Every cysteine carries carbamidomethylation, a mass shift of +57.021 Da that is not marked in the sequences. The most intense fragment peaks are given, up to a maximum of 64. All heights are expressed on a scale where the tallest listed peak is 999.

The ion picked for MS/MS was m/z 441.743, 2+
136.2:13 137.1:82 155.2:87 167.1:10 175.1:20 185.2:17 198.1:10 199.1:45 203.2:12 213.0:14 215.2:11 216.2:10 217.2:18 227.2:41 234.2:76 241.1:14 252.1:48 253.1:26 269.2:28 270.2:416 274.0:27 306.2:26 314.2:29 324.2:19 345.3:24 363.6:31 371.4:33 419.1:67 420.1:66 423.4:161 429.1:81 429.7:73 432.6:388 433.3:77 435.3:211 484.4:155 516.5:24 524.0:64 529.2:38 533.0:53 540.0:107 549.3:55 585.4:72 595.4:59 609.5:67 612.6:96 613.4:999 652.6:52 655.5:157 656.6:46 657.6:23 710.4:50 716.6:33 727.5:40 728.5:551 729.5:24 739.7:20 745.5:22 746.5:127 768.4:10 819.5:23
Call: R(+10)FGLEDK(+8), 99%
Modifications: a heavy SILAC label on R1 and a heavy SILAC label on K7; Explained intensity: 57%; Source protein: 5-methyltetrahydrofolate-homocysteine methyltransferase (metH, A0A0H3KAS5); Location: 72-78; Neutral mass: 881.471 Da
Interpreted peaks: 613.4: b5; 728.5: b6; 270.2: y2; 432.6: precursor-H2O^2+; 484.4: b4; 155.2: y1; 137.1: y1-H2O; 585.4: a5; 595.4: b5-H2O; 710.4: b6-H2O; 252.1: y2-H2O; 716.6: y6; 371.4: b3; 314.2: b2; 729.5: b6 13C

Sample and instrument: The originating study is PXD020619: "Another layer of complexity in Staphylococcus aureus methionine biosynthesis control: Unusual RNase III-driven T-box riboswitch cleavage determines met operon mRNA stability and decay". Biological source: Staphylococcus aureus subsp. aureus str. Newman. Sample conditions: strain: Newman; material: cells; medium: chemically defined medium without methionine; treatment: methionine addition after methionine deprivation; dose: 10 mM methionine. The peptides result from digestion with trypsin. Fragments were measured at unit resolution, so match them within 0.5 m/z.